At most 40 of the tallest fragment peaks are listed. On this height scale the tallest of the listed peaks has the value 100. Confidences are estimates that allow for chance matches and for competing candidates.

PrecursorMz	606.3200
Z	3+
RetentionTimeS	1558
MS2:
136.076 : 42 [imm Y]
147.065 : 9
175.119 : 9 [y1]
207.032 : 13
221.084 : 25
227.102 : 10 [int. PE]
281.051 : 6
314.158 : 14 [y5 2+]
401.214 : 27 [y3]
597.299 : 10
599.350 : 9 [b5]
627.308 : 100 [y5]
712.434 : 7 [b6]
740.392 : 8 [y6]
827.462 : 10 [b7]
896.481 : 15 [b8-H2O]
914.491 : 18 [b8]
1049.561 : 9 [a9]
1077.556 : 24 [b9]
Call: RLVETLDSYIPEPER (99%)
Calculated mass: 1815.9367 Da; Cleavages seen: 8 of 14; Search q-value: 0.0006; Observed mass: 1815.938 Da

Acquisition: The peptides result from digestion with trypsin. Mass spectrometer used: Orbitrap Astral.